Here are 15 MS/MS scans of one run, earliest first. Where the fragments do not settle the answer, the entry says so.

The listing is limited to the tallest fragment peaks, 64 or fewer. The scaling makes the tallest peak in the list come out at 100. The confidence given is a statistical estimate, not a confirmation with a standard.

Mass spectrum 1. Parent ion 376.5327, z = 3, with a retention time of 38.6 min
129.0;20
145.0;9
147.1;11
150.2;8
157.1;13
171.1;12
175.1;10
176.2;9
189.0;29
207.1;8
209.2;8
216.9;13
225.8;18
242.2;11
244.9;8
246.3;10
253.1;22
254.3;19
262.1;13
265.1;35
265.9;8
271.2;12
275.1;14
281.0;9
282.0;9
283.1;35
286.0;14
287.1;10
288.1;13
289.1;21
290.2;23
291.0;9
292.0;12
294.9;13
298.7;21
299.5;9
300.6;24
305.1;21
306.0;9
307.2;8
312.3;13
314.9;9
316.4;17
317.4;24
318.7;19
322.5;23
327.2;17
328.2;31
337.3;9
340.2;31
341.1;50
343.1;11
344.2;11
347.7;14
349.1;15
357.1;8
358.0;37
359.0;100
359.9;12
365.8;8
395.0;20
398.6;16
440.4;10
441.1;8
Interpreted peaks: no ion series assigned
First choice: no confident match

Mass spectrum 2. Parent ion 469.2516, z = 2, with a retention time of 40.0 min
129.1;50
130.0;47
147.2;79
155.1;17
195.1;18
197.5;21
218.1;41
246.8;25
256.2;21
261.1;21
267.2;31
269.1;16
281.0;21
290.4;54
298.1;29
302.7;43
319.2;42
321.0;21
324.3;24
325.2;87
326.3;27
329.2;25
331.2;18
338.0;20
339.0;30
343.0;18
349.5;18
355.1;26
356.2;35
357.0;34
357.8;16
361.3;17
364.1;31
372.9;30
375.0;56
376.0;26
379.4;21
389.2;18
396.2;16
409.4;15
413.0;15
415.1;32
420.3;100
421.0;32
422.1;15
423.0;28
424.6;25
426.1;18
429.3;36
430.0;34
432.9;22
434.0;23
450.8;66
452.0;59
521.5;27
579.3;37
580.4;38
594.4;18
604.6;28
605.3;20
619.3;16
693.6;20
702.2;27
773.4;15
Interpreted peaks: 420.3 is prec-98^2, 325.2 is b3-98, 147.2 is y1, 129.1 is a1 or y1-18, 319.2 is y3, 218.1 is y2, 423.0 is b3, 521.5 is b5-98, 256.2 is b2, 619.3 is b5, 773.4 is b7-18
First choice: RVS(+79.97)PVTAK, high
Precursor mass error: +9.9 ppm
Backbone bonds with an ion: 5 of 7

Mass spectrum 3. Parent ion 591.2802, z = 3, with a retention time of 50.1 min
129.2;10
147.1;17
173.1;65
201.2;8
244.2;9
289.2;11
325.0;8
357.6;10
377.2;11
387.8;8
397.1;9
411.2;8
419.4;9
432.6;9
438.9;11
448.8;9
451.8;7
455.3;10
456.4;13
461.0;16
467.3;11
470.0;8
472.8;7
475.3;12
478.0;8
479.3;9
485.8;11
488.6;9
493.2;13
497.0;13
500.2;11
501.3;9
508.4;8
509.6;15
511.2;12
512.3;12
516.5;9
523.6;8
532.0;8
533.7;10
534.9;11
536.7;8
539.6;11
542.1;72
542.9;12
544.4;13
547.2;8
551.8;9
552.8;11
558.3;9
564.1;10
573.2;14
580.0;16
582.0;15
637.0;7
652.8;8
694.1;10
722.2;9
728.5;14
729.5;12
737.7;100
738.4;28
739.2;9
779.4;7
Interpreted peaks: no ion series assigned
First choice: unknown

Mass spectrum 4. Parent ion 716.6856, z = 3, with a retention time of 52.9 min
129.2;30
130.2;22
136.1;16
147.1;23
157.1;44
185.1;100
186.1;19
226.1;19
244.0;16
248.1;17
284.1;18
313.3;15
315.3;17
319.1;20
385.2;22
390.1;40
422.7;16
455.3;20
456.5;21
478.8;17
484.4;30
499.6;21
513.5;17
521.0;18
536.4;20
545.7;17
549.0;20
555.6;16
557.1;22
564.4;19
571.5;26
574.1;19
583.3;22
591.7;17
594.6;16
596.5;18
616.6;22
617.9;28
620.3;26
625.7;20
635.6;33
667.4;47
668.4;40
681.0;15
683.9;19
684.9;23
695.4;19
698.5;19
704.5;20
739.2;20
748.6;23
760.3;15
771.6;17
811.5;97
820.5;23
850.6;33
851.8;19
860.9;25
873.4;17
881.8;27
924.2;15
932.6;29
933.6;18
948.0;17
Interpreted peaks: no ion series assigned
First choice: not identified

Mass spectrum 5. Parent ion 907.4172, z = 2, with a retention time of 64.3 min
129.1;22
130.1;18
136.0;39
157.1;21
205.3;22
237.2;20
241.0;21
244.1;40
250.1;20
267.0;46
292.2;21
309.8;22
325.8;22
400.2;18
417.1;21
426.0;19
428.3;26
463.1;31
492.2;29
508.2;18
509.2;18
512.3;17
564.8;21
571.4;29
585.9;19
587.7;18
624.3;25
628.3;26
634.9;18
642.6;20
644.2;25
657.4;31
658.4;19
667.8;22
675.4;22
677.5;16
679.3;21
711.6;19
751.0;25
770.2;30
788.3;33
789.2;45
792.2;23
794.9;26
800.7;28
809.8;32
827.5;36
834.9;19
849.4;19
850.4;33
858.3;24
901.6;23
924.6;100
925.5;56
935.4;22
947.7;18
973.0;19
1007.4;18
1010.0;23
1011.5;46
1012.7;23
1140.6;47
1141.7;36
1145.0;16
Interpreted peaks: 924.6 is y8, 925.5 is y8 13C, 1140.6 is y10, 1011.5 is y9, 244.1 is y2, 136.0 is imm Y, 827.5 is y7, 1141.7 is y10 13C, 850.4 is y14^2, 463.1 is y8^2, 657.4 is y5, 770.2 is y6, 751.0 is y13-98^2, 858.3 is prec-98^2, 792.2 is b7-98, 129.1 is y1-18, 400.2 is y3, 634.9 is y11^2, 512.3 is y4-17
First choice: NTS(+79.97)YQESPGLQERPK, low; else NT(+79.97)SYQESPGLQERPK, low
Same sequence; the site is what is uncertain.

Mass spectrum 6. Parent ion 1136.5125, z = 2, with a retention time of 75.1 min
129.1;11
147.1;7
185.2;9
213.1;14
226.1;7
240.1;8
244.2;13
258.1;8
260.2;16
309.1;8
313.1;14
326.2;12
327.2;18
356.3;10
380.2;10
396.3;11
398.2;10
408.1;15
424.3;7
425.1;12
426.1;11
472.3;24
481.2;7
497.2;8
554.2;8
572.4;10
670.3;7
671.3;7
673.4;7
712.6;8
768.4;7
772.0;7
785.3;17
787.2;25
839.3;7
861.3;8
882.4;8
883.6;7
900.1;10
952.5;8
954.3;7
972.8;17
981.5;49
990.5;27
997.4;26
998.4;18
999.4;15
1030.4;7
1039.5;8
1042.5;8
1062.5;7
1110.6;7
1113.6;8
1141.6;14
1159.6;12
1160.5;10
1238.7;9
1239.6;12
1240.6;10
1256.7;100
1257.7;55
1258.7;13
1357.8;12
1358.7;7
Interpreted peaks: 1256.7 is y12, 1257.7 is y12 13C, 472.3 is y4, 260.2 is y2, 1141.6 is y11-18, 1357.8 is y13, 1159.6 is y11, 1239.6 is y12-17, 425.1 is b4-18, 129.1 is y1-18, 572.4 is b6-98, 1240.6 is y12-17 13C, 1160.5 is y11 13C, 1238.7 is y12-18, 861.3 is y8, 258.1 is b3-98, 147.1 is y1, 1062.5 is y10, 673.4 is y6, 1358.7 is y13 13C, 670.3 is b6
First choice: S(+79.97)STSVQSSATPPSNTSSNPDIK, low; else SS(+79.97)TSVQSSATPPSNTSSNPDIK, very low; else SSTS(+79.97)VQSSATPPSNTSSNPDIK, very low; else SST(+79.97)SVQSSATPPSNTSSNPDIK, very low
Same sequence; the site is what is uncertain.

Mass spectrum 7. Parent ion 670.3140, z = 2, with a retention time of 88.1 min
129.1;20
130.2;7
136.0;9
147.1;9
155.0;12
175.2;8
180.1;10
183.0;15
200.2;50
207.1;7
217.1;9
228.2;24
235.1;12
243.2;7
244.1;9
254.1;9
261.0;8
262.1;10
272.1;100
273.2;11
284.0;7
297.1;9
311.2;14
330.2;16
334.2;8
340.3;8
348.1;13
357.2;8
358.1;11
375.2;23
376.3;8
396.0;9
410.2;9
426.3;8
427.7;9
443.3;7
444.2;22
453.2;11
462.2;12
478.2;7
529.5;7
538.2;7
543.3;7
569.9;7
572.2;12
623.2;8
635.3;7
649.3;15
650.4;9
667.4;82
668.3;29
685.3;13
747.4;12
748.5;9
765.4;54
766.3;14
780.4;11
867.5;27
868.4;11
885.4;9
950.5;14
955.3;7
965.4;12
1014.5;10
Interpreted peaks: 272.1 is y2, 667.4 is y6-98, 765.4 is y6, 200.2 is a2, 668.3 is y5, 867.5 is y8-98, 228.2 is b2, 375.2 is b3, 444.2 is b4-18, 766.3 is y6 13C, 747.4 is y6-18, 462.2 is b4, 965.4 is y8, 358.1 is b3-17, 868.4 is y8-98 13C, 780.4 is y7-98, 453.2 is y3, 1014.5 is y9-98, 254.1 is y2-18, 175.2 is y1, 376.3 is b3 13C, 334.2 is y6-98^2, 357.2 is b3-18
First choice: NLM(+15.99)SLPTNT(+79.97)PR, high
Precursor mass error: +9.8 ppm
Backbone bonds with an ion: 8 of 10

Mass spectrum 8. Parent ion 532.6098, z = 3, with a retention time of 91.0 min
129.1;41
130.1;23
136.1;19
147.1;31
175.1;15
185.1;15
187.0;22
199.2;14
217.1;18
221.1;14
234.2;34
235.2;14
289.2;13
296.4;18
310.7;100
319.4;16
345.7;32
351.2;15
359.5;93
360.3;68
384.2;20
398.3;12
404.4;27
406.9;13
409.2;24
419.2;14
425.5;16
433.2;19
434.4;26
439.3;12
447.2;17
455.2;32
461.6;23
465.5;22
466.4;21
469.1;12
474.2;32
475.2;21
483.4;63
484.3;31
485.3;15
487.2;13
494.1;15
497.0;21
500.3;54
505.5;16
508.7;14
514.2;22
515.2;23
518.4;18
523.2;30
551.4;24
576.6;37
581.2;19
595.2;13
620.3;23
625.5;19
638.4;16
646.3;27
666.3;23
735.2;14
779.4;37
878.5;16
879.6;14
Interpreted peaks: 310.7 is b6-98^2, 500.3 is prec-98^3, 129.1 is a1 or y1-18, 576.6 is b11-98^2, 779.4 is y7, 234.2 is y2, 455.2 is b12^3, 474.2 is b9-98^2, 147.1 is y1, 523.2 is b9^2, 404.4 is y4, 551.4 is y5, 409.2 is b7^2, 666.3 is y6, 620.3 is b6-98, 384.2 is b4-98, 625.5 is b11^2, 581.2 is b5, 878.5 is y8, 508.7 is y9^2
First choice: RGS(+79.97)TVHVIDFGLSK, low; else RGST(+79.97)VHVIDFGLSK, very low
Same sequence; the site is what is uncertain.

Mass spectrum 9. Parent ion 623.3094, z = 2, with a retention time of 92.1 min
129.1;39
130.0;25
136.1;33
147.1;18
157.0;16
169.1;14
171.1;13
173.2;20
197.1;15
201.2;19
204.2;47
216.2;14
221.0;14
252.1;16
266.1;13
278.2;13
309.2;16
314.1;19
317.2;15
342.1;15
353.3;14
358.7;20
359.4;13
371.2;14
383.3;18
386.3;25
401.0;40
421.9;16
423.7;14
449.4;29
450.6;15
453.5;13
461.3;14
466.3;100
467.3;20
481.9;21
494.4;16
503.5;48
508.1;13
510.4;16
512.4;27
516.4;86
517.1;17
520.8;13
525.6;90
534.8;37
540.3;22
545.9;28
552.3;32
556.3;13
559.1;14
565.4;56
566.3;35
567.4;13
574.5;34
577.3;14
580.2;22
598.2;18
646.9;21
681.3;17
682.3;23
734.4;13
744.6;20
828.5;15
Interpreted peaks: 466.3 is b4-98, 204.2 is y2, 129.1 is a1 or y1-18, 574.5 is prec-98^2, 386.3 is y4-98, 682.3 is y6, 467.3 is b4-98 13C, 147.1 is y1, 383.3 is b3, 252.1 is b2-18, 317.2 is y3
First choice: RILT(+79.97)PTS(+79.97)LGK, low; else RILT(+79.97)PT(+79.97)SLGK, very low
Same sequence; the site is what is uncertain.

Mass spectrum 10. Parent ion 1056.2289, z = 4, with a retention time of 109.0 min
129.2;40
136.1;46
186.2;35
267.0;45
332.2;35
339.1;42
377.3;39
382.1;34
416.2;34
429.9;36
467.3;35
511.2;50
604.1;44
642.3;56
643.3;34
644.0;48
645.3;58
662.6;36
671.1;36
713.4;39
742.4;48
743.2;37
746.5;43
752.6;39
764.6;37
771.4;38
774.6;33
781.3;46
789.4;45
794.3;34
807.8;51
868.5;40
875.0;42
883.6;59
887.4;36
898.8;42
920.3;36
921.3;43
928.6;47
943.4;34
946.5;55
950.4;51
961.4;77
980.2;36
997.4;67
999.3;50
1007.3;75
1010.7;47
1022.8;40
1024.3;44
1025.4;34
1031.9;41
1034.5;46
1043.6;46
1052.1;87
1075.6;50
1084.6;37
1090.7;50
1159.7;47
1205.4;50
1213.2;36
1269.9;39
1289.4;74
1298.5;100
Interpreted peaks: no ion series assigned
First choice: unidentified

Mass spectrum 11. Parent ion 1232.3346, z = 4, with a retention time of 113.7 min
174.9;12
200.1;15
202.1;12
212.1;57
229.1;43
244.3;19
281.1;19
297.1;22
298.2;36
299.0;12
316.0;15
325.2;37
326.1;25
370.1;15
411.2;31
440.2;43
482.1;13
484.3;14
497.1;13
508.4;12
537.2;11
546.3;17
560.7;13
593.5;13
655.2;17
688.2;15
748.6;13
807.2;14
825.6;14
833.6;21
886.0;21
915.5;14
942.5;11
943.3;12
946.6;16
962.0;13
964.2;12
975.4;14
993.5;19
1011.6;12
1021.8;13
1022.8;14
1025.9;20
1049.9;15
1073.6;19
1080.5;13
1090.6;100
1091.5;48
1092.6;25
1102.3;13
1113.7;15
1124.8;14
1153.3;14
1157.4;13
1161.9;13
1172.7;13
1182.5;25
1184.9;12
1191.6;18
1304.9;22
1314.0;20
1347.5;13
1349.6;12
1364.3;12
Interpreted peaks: no ion series assigned
First choice: unidentified

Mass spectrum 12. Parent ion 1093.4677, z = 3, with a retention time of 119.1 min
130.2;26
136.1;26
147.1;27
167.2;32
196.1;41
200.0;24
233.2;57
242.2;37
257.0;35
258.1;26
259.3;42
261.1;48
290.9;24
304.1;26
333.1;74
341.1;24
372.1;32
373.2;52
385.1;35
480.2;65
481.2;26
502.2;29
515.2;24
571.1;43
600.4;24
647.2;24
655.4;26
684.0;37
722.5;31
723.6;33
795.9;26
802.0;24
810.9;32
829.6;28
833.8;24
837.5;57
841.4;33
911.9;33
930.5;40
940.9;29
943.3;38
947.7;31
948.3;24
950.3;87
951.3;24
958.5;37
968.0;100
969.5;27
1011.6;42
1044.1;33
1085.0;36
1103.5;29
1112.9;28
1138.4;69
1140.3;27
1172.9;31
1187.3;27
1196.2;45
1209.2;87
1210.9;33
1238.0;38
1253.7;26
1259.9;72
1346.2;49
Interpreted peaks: no ion series assigned
First choice: unknown

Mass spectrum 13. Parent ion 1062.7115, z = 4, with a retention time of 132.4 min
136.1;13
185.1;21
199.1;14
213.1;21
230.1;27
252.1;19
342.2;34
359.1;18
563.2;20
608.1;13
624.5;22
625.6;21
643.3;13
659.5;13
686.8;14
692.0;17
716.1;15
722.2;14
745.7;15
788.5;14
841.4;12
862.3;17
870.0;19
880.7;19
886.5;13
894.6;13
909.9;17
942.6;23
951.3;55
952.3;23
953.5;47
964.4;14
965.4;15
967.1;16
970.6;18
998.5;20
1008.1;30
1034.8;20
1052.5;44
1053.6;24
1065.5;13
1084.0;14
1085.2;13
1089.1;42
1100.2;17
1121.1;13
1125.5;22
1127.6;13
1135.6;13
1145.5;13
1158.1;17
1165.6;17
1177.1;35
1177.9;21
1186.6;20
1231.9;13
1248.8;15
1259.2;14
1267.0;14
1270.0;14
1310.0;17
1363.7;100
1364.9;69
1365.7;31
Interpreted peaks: 1363.7 is y12, 1364.9 is y12 13C, 953.5 is y8, 1052.5 is y9, 342.2 is b3-17, 230.1 is b2, 1053.6 is y9 13C, 563.2 is y4, 1186.6 is b20-18^2 or b10, 359.1 is b3, 1165.6 is y10, 1259.2 is y32^3, 886.5 is b8, 136.1 is imm Y
First choice: DNEDDALIY(+79.97)GISDEERDDEDDEHNPTIVGGLYYQRP, low; else DNEDDALIYGIS(+79.97)DEERDDEDDEHNPTIVGGLYYQRP, low; else DNEDDALIYGISDEERDDEDDEHNPT(+79.97)IVGGLYYQRP, very low
Same sequence; the site is what is uncertain.

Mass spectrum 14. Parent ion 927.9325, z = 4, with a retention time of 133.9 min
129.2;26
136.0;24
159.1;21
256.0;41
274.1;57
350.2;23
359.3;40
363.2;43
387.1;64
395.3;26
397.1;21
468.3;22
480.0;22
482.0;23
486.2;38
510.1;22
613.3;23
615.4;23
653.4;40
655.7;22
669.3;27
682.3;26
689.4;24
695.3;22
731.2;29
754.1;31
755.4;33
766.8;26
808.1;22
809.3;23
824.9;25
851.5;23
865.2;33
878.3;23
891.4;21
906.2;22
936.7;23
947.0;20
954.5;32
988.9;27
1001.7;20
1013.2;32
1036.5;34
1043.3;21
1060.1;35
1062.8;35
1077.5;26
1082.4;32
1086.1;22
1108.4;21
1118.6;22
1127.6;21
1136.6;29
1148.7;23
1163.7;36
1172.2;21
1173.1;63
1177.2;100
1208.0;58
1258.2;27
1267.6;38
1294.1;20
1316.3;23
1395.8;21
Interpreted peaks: 387.1 is b4, 1173.1 is b23-98^2, 1208.0 is y22^2, 274.1 is b3, 256.0 is b3-18, 486.2 is b5, 755.4 is y6, 1082.4 is y9, 1136.6 is y20^2, 1258.2 is y23^2, 766.8 is y13^2, 129.2 is y1-18, 1148.7 is b22-18^2, 1086.1 is y19^2, 468.3 is b5-18, 1127.6 is y20-18^2, 1395.8 is y12, 1172.2 is y21^2, 159.1 is b2, 1108.4 is y30^3 or b22-98^2
First choice: ASDLVDT(+79.97)PSNNTAATADTTHLHEALDIVC(+57.02)SDFVK, low; else ASDLVDTPS(+79.97)NNTAATADTTHLHEALDIVC(+57.02)SDFVK, very low
Same sequence; the site is what is uncertain.

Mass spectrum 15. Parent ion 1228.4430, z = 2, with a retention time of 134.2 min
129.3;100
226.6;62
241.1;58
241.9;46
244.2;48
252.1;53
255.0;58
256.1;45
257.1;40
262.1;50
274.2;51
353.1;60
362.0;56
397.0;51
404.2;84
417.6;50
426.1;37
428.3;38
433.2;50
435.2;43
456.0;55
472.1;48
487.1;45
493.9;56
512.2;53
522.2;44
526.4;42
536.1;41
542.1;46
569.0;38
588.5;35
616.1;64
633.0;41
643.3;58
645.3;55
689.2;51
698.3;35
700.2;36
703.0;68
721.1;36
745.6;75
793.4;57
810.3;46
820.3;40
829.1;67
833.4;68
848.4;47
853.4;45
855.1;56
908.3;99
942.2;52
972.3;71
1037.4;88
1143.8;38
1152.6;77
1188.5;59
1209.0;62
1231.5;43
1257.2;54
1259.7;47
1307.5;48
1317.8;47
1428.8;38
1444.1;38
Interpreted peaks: no ion series assigned
First choice: none found

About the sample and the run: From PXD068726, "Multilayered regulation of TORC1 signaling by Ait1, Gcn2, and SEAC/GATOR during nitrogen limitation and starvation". Organism: Saccharomyces cerevisiae. The study examines how the TORC1 regulators Ait1, Gcn2 and SEAC/GATOR tune TORC1 signalling in budding yeast as cells shift from glutamine to proline medium and then to complete nitrogen starvation. Phosphoproteomics, with total protein measured from the enrichment flow-through, is compared across mutant strains and nitrogen conditions. Cleaved with trypsin. Analysis was carried out on Orbitrap Fusion Lumos. Expect fragment mass errors of up to 0.5 m/z.